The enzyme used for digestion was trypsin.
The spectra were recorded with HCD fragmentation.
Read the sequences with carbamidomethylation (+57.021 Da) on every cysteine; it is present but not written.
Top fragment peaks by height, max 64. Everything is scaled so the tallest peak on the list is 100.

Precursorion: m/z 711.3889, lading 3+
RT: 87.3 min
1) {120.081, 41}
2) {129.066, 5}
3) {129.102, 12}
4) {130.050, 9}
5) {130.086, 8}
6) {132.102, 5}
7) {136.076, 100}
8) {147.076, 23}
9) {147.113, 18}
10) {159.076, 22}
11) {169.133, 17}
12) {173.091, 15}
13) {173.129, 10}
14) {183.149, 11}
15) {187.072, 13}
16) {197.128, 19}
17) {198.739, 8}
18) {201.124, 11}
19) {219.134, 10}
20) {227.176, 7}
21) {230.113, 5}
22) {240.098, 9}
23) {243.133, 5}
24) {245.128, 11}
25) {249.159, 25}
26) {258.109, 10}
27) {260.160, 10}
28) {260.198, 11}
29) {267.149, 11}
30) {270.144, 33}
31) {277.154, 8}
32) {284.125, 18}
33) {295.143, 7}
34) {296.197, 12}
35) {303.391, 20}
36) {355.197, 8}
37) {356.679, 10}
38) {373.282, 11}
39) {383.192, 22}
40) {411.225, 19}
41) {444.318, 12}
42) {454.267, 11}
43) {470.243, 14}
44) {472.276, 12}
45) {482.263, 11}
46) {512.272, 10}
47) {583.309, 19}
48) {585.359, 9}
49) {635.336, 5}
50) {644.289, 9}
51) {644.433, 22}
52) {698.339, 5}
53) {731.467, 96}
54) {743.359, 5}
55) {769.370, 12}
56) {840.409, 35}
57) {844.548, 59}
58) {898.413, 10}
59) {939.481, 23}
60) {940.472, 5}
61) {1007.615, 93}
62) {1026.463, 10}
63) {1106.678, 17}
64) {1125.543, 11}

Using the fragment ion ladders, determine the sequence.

Taking the precursor at m/z 711.3889 with its charge of 3+, we get a neutral mass of 2131.145 Da.

y ions read from the C-terminal end; the starting point is water plus a proton (19.018):
y1 147.113: +128.095 = K
y2 260.198: +113.085 = L/I
y3 373.282: +113.084 = L/I
y4 444.318: +71.036 = A
y6 644.433: +200.115 = a gap, perhaps L/I + S, or T + V
y7 731.467: +87.034 = S
y8 844.548: +113.081 = L/I
y9 1007.615: +163.067 = Y
y10 1106.678: +99.063 = V
Delta (MH+ - last y): 1025.47 = residues left unassigned

b series | from N-terminus | start H+ (1.007):
b(n) 187.072: +186.065 = a gap, perhaps W, or A + D, or E + G
b(n) 284.125: +97.053 = P
b(n) 383.192: +99.067 = V
b(n) 482.263: +99.071 = V
b(n) 698.339: +216.076 = a gap, perhaps D + T, or E + S
b(n) 769.370: +71.031 = A
b(n) 898.413: +129.043 = E
b(n) 1026.463: +128.050 = Q
b(n) 1125.543: +99.080 = V

Partial sequence: <gap 186.065>PVV<gap 216.076>AEQVYLS<gap 200.115>ALLK. Read L as L or I.

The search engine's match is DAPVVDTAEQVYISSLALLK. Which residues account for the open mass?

DA accounts for the 186.065 gap (calc. 186.064).
DT accounts for the 216.076 gap (calc. 216.075).
SL accounts for the 200.115 gap (calc. 200.116).
Its calculated mass is 2131.141 Da, and the precursor gives 2131.145.

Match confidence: 0.99
Peak labels: 129.102 y1-H2O+, 130.086 y1-NH3+, 136.076 imm Y, 147.113 y1+, 159.076 a2+, 169.133 internal PV-CO, 173.091 internal TA, 173.129 internal IS-CO, 187.072 b2+, 197.128 internal PV, 201.124 internal IS, 227.176 internal LL, 230.113 internal EQ-CO, 240.098 internal EQ-H2O, 249.159 internal YI-CO, 258.109 internal EQ, 260.198 y2+, 277.154 internal YI, 284.125 b3+, 296.197 internal PVV, 355.197 a4+, 373.282 y3+, 383.192 b4+, 411.225 internal PVVD, 444.318 y4+, 454.267 a5+, 482.263 b5+, 512.272 internal PVVDT, 583.309 internal PVVDTA, 644.433 y6+, 698.339 b7+, 731.467 y7+, 769.370 b8+, 844.548 y8+, 898.413 b9+, 1007.615 y9+, 1026.463 b10+, 1106.678 y10+, 1125.543 b11+